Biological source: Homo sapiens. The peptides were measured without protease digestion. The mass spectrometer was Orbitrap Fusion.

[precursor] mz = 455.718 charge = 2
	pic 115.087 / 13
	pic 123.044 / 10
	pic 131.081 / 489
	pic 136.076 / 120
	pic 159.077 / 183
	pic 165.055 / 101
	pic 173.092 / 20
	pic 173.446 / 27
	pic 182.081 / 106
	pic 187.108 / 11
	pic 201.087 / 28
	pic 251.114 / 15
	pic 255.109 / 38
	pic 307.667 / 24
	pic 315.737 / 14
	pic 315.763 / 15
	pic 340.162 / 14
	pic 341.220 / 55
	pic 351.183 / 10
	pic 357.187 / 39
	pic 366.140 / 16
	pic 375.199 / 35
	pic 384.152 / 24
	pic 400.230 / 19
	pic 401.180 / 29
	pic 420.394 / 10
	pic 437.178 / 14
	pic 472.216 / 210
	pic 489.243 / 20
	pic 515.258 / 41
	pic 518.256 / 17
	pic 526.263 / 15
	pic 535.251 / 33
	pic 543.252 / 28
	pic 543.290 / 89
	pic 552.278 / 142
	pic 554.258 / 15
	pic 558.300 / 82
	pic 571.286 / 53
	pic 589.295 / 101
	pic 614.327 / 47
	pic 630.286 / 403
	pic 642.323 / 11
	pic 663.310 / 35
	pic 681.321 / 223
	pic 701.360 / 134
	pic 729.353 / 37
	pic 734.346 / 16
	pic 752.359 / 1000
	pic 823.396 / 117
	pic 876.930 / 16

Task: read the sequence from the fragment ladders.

The precursor sits at m/z 455.718 with charge 2+, so the neutral mass is 909.421 Da.

y series, read from the C-terminus, starting from water plus a proton (19.018):
y1 182.081: +163.063 = Y
y? 552.278: +370.197 = a gap of unknown composition
y? 681.321: +129.043 = E
y? 752.359: +71.038 = A
y? 823.396: +71.037 = A
From the final y ion to the whole peptide (MH+): 87.03 = S

b ladder from the N-terminus, baseline proton = 1.007:
b2 159.077: +158.070 = maybe A + S, or G + T; order not shown
b? 515.258: +356.181 = a gap of unknown composition
b? 630.286: +115.028 = D
b? 729.353: +99.067 = V
Gap from the last b ion to MH+ - H2O: 163.07 = Y

The complement of y 552.278 lies 156.10 from b 515.258: R

The spectrum matches SAAERDVY, whose calculated mass is 909.419 Da.

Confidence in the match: 0.99
Assignments:
* 182.081 = y1
* 552.278 = y4
* 681.321 = y5
* 752.359 = y6
* 823.396 = y7
* 159.077 = b2
* 515.258 = b5
* 630.286 = b6
* 729.353 = b7
* 535.251 = y4-17
* 663.310 = y5-18
* 734.346 = y6-18
* 131.081 = a2
* 701.360 = a7
* 173.092 = int(AE-28)
* 201.087 = int(AE)
* 357.187 = int(AER)
* 401.180 = int(ERD)
* 472.216 = int(AERD)
* 136.076 = imm Y